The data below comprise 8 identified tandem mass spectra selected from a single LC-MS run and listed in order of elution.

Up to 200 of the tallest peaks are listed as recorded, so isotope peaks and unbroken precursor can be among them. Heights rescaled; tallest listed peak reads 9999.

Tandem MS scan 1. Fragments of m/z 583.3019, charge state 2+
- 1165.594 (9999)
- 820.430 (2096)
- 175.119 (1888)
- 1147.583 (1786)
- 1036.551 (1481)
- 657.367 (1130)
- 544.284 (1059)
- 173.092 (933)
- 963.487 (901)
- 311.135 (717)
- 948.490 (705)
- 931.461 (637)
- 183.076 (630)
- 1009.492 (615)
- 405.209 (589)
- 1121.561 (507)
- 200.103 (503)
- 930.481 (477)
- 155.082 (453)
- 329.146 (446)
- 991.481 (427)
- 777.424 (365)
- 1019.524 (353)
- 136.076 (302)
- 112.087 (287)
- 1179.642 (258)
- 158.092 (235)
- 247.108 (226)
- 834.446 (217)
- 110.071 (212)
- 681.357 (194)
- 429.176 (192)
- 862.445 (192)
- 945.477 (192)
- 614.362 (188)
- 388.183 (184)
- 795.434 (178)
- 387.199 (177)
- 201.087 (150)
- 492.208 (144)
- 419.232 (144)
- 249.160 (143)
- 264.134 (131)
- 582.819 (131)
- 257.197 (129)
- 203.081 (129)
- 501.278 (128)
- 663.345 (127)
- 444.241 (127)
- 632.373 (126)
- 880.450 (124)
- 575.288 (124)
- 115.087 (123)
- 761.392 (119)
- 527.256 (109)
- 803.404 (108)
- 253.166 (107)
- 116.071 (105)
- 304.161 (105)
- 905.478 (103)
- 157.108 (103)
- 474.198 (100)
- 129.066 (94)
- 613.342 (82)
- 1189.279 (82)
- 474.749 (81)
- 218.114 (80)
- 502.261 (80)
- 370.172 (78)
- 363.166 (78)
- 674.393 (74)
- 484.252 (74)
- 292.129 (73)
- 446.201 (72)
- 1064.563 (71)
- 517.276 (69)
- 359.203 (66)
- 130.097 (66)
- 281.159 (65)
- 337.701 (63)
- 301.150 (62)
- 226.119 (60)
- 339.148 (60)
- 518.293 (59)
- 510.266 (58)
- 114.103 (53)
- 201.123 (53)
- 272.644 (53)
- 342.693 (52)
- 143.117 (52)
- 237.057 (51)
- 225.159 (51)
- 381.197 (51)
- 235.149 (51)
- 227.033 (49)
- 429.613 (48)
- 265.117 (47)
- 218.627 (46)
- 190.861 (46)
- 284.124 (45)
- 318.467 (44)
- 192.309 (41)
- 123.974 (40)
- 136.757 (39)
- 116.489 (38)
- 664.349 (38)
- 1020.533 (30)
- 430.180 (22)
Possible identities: {"EAQYIRTER": "firm, 99%"}
Formula: C49H80N16O17
Monoisotopic mass: 1164.5887 Da
Annotation: 1165.594 precursor, 820.430 y6-NH3, 175.119 y1, 1036.551 y8, 657.367 y5-NH3, 544.284 y4-NH3, 173.092 a2, 963.487 a8, 311.135 b3-H2O, 948.490 y7-NH3, 183.076 b2-H2O, 405.209 y3, 200.103 AQ internal, 329.146 b3, 991.481 b8, 1019.524 y8-NH3, 136.076 Y immonium, 112.087 R-NH3 immonium, 158.092 y1-NH3, 834.446 a7, 862.445 b7, 388.183 y3-NH3, 387.199 y3-H2O, 201.087 b2, 492.208 b4, 419.232 y6++, 264.134 QY-CO internal, 761.392 b6, 304.161 y2, 157.108 y1-H2O, 474.198 b4-H2O, 474.749 y7-NH3++, 363.166 AQY internal, 674.393 y5, 292.129 QY internal, 281.159 y4++, 337.701 y5++, 301.150 a3, 510.266 y8-NH3++, 272.644 y4-NH3++, 381.197 b6++, 1020.533 y8-NH3 isotope

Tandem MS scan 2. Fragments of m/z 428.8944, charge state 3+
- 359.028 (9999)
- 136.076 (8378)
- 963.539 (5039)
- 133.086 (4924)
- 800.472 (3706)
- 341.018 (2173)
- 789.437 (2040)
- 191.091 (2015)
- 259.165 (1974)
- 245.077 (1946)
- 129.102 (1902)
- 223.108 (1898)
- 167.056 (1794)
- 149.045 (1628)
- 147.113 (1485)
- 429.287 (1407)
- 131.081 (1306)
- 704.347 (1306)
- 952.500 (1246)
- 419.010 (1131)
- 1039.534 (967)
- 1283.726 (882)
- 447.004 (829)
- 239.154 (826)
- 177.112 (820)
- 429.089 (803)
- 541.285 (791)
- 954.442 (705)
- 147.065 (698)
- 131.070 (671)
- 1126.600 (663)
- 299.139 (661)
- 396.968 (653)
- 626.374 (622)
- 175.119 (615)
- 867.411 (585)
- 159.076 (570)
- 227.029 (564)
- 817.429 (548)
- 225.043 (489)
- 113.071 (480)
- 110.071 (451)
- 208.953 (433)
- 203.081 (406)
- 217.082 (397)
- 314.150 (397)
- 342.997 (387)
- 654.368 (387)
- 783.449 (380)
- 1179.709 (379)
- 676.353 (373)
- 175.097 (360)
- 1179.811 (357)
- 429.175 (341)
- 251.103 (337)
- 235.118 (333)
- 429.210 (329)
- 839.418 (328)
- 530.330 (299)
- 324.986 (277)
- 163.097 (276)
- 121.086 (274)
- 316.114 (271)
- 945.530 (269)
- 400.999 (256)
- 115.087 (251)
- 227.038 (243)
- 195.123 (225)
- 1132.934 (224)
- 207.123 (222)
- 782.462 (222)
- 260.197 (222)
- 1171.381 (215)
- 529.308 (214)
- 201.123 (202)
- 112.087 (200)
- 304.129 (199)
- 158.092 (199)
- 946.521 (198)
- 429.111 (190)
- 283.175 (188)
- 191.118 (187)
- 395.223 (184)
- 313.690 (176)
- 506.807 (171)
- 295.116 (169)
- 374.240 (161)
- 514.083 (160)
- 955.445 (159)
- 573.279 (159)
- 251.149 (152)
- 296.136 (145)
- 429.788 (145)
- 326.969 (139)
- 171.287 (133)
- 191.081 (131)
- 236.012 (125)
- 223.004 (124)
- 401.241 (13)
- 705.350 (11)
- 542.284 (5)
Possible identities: {"ASYYGGRGVGGIK": "firm, 99%"}
Formula: C57H89N17O17
Monoisotopic mass: 1283.6622 Da
Annotation: 136.076 Y immonium, 963.539 y10, 800.472 y9, 129.102 y1-H2O, 147.113 y1, 131.081 a2, 1126.600 y11, 159.076 b2, 783.449 y9-NH3, 530.330 y6, 260.197 y2, 112.087 R-NH3 immonium, 304.129 b3-H2O, 374.240 y4

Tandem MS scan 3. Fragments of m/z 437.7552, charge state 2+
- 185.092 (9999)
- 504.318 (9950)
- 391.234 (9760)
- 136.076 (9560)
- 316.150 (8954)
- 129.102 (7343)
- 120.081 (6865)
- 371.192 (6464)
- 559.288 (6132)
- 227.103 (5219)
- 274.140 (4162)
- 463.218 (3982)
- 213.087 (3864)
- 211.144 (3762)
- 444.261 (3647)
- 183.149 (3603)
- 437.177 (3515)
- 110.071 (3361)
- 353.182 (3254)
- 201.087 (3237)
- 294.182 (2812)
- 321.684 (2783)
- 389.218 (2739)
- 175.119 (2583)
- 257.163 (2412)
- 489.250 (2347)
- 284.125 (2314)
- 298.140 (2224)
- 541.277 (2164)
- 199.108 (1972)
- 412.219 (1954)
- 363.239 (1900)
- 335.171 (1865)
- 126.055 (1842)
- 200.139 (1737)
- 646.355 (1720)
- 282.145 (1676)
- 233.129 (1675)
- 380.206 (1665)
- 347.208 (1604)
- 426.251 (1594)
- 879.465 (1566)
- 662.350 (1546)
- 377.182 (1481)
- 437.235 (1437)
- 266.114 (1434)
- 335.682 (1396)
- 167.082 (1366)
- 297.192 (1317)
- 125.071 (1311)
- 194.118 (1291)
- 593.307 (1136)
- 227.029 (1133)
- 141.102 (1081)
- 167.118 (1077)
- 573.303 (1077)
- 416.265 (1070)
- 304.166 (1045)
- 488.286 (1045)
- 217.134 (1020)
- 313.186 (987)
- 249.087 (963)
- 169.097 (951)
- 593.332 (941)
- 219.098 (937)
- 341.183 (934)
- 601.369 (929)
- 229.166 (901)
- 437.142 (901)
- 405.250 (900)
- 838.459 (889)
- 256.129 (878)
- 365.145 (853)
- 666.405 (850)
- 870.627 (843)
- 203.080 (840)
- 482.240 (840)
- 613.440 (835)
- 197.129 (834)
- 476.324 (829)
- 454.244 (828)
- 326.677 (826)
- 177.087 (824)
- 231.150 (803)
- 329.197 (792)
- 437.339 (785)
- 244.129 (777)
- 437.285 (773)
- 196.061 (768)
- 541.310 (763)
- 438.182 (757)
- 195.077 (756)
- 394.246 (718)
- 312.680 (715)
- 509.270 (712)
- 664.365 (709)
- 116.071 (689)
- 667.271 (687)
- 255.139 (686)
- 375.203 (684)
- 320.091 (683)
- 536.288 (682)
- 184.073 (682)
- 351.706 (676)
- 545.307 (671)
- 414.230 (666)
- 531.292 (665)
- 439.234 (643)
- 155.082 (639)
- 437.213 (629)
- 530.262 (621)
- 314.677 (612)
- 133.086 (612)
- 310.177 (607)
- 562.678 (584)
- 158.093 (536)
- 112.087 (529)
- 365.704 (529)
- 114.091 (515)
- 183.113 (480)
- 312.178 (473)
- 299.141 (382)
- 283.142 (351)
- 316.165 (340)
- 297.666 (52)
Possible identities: {"IPPPVPPSA": "firm, 99%"}
Formula: C42H67N9O11
Monoisotopic mass: 873.4960 Da
Annotation: 504.318 b5, 371.192 y4, 274.140 y3, 211.144 b2, 183.149 a2, 353.182 y4-H2O, 646.355 y7-H2O, 601.369 b6, 405.250 b4, 256.129 y3-H2O, 476.324 a5, 177.087 y2, 664.365 y7

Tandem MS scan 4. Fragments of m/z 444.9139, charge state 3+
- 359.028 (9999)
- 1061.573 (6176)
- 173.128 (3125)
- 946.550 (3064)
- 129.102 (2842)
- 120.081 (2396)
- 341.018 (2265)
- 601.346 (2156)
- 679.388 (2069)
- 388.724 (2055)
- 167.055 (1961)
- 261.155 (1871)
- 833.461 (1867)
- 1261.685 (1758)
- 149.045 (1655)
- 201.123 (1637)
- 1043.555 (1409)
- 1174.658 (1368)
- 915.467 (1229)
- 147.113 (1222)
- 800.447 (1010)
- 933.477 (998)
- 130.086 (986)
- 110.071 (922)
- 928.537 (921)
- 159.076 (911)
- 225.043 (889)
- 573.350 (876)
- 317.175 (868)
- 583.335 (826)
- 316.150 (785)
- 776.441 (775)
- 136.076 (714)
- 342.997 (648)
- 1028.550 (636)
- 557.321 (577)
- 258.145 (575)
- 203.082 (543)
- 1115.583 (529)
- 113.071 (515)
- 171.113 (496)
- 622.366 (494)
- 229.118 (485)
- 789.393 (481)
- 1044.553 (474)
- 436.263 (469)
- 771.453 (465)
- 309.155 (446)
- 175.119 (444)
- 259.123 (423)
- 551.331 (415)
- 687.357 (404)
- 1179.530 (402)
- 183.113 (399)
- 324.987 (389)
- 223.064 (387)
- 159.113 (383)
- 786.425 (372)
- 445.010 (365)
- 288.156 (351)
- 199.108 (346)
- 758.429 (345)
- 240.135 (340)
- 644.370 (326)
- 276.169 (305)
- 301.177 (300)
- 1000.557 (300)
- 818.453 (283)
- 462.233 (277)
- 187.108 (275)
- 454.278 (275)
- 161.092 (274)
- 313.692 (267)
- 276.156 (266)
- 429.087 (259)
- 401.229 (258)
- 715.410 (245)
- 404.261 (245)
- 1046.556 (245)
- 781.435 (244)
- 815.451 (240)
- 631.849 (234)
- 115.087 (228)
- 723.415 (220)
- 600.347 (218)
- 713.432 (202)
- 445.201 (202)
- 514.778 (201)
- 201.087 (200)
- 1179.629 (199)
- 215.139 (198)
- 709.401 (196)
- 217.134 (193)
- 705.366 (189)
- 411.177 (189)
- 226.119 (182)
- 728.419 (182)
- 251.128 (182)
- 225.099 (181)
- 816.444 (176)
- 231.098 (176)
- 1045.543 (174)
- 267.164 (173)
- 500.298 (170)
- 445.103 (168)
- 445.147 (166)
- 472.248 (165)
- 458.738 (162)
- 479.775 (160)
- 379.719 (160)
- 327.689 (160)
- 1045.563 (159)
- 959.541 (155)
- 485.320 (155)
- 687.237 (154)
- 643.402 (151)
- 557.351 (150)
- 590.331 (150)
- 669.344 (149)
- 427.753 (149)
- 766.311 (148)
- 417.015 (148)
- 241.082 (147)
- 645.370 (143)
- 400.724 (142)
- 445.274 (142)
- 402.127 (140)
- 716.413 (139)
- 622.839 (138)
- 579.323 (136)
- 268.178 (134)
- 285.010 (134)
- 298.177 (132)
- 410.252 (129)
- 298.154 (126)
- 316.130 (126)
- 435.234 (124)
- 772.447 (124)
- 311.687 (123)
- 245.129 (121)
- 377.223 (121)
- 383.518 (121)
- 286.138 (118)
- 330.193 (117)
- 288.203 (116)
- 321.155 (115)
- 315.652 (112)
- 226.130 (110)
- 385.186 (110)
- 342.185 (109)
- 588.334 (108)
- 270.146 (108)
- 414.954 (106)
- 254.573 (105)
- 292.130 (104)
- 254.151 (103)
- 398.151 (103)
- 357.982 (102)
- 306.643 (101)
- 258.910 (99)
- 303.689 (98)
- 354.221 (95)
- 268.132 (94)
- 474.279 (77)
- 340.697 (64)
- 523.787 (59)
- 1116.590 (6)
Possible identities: {"ASLDISRKWEK": "firm, 99%"}
Formula: C59H97N17O18
Monoisotopic mass: 1331.7197 Da
Annotation: 1061.573 y8, 946.550 y7, 129.102 y1-H2O, 833.461 y6, 1261.685 y10, 1043.555 y8-H2O, 1174.658 y9, 147.113 y1, 130.086 y1-NH3, 928.537 y7-H2O, 159.076 b2, 316.150 SLD internal, 258.145 y2-H2O, 1044.553 y8-H2O isotope, 462.233 y3, 276.156 y2, 815.451 y6-H2O, 728.419 y5-H2O, 816.444 y6-NH3, 472.248 DISR internal, 1045.563 y8-H2O 2nd isotope, 485.320 ISRK internal, 590.331 y4, 622.839 y10-NH3++, 579.323 y9-NH3++, 254.151 b3-H2O

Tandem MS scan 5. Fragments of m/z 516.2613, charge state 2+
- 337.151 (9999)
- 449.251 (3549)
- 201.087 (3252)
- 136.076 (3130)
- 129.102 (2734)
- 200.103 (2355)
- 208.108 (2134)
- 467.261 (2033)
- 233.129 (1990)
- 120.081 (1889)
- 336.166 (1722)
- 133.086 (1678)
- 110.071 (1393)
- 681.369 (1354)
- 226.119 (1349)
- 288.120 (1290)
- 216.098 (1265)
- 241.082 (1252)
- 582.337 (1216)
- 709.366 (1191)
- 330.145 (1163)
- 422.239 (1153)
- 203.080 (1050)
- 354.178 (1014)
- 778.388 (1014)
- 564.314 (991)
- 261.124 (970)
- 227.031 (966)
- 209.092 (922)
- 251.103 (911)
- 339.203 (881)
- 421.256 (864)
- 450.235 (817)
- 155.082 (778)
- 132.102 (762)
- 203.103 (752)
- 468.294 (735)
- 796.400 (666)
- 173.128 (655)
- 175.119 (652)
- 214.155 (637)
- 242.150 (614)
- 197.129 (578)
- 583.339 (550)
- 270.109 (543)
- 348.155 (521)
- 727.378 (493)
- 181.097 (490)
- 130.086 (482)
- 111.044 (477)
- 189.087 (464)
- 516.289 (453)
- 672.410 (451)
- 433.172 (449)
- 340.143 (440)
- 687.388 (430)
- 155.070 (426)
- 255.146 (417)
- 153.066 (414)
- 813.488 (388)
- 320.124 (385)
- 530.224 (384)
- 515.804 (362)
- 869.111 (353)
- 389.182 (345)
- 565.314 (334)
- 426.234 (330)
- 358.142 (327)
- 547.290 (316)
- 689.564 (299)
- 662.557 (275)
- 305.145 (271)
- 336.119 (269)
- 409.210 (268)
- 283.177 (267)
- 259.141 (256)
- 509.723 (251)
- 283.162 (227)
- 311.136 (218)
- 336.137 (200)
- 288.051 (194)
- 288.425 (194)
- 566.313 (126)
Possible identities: {"QPQLPYSQA": "good, 95%"}
Formula: C46H70N12O15
Monoisotopic mass: 1030.5084 Da
Annotation: 337.151 b3-NH3, 449.251 b4-H2O, 201.087 y2-NH3, 136.076 Y immonium, 200.103 y2-H2O, 208.108 b2-H2O, 467.261 b4, 233.129 PY-CO internal, 336.166 b3-H2O, 226.119 b2, 288.120 y3-NH3, 216.098 SQ internal, 709.366 b6-H2O, 330.145 PYS-H2O internal, 354.178 b3, 564.314 b5, 261.124 PY internal, 209.092 b2-NH3, 251.103 YS internal, 339.203 PQL internal, 450.235 b4-NH3, 796.400 b7-H2O, 214.155 QL-CO internal, 242.150 QL internal, 348.155 PYS internal, 727.378 b6, 565.314 b5 isotope, 547.290 b5-NH3, 305.145 y3, 566.313 b5 2nd isotope

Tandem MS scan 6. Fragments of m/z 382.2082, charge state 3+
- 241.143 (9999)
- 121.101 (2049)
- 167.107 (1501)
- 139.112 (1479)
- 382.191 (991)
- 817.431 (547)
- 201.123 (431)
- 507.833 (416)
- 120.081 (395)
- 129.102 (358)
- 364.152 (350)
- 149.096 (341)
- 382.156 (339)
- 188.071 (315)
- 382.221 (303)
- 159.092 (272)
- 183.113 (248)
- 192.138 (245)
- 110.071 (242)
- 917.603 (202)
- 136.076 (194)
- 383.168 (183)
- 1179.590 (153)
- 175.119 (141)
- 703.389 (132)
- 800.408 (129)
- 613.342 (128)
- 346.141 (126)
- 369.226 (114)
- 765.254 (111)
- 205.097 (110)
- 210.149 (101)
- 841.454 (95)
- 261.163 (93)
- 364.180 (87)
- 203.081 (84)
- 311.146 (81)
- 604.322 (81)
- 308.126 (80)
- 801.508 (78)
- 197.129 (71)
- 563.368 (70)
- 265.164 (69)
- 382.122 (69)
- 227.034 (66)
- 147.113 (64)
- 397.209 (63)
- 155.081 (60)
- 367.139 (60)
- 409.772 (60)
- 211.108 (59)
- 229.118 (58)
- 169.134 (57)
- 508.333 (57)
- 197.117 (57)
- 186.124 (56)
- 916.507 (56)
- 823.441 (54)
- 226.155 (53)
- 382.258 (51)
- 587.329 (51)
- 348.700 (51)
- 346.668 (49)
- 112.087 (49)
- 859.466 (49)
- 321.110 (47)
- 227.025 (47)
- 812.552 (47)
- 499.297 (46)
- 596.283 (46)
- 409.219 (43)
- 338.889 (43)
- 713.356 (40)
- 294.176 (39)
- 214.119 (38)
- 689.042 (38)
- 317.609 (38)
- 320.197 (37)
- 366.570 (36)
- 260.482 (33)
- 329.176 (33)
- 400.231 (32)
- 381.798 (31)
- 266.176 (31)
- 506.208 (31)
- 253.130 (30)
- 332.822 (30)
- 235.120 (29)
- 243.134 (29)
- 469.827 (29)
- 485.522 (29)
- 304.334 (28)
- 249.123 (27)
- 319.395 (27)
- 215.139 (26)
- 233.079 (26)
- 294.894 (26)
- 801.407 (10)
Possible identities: {"VEVNVRDKW": "good, 90%"}
Formula: C51H81N15O15
Monoisotopic mass: 1143.6037 Da
Annotation: 817.431 y6, 201.123 a2, 159.092 W immonium, 703.389 y5, 800.408 y6-NH3, 205.097 y1, 604.322 y4, 211.108 b2-H2O, 229.118 b2, 916.507 y7, 112.087 R-NH3 immonium, 409.219 y6++, 801.407 y6-NH3 isotope

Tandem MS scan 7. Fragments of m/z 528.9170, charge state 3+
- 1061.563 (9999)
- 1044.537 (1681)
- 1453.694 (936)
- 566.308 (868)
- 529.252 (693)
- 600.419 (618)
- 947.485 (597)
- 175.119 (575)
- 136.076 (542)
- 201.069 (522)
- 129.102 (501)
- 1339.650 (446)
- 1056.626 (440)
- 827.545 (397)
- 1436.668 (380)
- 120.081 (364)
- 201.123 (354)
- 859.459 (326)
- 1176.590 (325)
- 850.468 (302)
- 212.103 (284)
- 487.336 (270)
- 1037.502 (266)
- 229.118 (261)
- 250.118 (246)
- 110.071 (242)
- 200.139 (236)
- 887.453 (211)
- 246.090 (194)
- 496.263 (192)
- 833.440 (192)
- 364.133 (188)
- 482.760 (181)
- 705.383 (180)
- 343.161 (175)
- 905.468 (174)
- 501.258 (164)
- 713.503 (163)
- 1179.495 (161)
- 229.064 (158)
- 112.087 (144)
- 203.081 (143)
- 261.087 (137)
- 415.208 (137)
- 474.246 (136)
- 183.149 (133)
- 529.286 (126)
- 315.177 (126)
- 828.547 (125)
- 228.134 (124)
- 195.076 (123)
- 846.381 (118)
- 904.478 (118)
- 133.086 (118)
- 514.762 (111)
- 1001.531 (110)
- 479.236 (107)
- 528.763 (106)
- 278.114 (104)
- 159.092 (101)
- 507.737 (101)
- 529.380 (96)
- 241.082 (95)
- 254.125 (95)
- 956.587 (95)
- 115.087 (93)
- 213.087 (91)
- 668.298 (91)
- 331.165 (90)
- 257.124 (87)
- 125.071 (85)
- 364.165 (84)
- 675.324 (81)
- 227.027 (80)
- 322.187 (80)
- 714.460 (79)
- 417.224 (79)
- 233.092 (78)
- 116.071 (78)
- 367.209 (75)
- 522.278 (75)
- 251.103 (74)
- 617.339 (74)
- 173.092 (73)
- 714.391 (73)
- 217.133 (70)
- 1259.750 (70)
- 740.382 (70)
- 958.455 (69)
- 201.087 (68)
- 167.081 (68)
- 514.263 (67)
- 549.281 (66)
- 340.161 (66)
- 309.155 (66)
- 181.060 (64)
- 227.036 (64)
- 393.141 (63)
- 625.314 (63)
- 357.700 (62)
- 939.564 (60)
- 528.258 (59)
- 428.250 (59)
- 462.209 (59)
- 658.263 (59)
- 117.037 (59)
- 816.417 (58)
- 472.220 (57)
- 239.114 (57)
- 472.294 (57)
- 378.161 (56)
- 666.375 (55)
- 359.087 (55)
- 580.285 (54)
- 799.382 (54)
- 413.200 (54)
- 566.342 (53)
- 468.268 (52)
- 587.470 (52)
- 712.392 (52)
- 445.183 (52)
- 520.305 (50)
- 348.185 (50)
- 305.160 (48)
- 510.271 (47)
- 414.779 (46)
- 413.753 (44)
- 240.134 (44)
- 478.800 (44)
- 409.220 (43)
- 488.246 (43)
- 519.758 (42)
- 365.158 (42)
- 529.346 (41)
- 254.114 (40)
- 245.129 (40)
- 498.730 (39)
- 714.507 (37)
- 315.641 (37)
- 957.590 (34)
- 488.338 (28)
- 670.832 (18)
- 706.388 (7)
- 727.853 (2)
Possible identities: {"MNYDPNQRPFFR": "firm, 99%"}
Formula: C71H101N21O19S
Monoisotopic mass: 1583.7303 Da
Annotation: 1061.563 y8, 1044.537 y8-NH3, 1453.694 y11, 566.308 y4, 947.485 y7-NH3, 175.119 y1, 136.076 Y immonium, 1339.650 y10, 1436.668 y11-NH3, 120.081 F immonium, 1176.590 y9, 850.468 y6, 212.103 PN internal, 250.118 NY-CO internal, 246.090 b2, 496.263 PNQR internal, 833.440 y6-NH3, 482.760 y7++, 705.383 y5-NH3, 229.064 b2-NH3, 112.087 R-NH3 immonium, 474.246 y7-NH3++, 529.286 QRPF internal, 278.114 NY internal, 213.087 DP internal, 322.187 y2, 417.224 y6-NH3++, 217.133 PF-CO internal, 740.382 PNQRPF internal, 549.281 y4-NH3, 340.161 PNQ internal, 393.141 NYD internal, 580.285 y9-NH3++, 305.160 y2-NH3, 245.129 PF internal, 706.388 y5-NH3 isotope

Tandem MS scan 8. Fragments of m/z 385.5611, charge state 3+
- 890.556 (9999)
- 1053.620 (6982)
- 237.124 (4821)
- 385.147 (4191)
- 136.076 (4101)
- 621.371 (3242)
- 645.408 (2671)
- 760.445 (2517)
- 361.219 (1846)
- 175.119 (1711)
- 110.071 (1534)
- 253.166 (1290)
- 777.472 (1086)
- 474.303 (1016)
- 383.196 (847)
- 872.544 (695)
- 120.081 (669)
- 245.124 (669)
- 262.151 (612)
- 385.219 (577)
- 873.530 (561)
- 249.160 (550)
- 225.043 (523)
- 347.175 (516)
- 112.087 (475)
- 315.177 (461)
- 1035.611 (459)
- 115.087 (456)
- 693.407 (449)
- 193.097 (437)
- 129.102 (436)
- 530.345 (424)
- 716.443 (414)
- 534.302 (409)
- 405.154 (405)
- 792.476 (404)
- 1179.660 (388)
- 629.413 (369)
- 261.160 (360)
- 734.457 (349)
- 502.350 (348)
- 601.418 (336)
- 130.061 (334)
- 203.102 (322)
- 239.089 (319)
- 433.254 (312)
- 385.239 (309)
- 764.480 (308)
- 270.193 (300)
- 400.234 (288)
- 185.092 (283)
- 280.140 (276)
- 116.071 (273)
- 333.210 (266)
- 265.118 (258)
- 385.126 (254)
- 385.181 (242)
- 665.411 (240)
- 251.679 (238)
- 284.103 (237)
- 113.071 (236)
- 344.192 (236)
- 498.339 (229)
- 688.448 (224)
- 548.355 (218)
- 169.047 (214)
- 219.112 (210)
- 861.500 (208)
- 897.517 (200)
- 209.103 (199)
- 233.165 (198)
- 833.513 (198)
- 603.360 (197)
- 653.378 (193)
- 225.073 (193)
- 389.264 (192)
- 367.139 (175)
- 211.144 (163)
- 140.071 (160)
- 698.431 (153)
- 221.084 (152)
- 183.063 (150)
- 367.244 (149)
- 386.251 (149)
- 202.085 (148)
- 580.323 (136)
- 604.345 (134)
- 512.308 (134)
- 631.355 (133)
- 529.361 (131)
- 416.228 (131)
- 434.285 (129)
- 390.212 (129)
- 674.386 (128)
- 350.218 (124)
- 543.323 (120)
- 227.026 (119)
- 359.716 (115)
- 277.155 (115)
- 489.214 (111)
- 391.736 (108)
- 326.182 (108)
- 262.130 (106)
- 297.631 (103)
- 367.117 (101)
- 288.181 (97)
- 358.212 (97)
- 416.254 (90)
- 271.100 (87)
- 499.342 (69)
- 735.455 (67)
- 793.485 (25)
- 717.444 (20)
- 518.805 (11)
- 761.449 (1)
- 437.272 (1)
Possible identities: {"TYLRFIVSR": "firm, 99%"}
Formula: C54H87N15O13
Monoisotopic mass: 1153.6608 Da
Annotation: 890.556 y7, 1053.620 y8, 237.124 a2, 136.076 Y immonium, 621.371 y5, 760.445 y6-NH3, 361.219 y3, 175.119 y1, 777.472 y6, 474.303 y4, 872.544 y7-H2O, 120.081 F immonium, 245.124 y2-NH3, 262.151 y2, 873.530 y7-NH3, 249.160 YL-CO internal, 112.087 R-NH3 immonium, 1035.611 y8-H2O, 530.345 LRFI internal, 534.302 b4, 261.160 FI internal, 433.254 YLR internal, 270.193 LR internal, 265.118 b2, 344.192 y3-NH3, 233.165 FI-CO internal, 603.360 y5-H2O, 580.323 YLRF internal, 604.345 y5-NH3, 277.155 YL internal, 518.805 y8-NH3++, 761.449 y6-NH3 isotope, 437.272 y7-NH3++

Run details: The analysed material came from Homo sapiens. Sample details: material: lung tumor tissue; clinical group: non-small cell lung carcinoma; extract: MHC class I immunoprecipitation (W6/32), eluted peptides. No enzymatic digestion preceded the measurement of these peptides. Source instrument: orbitrap.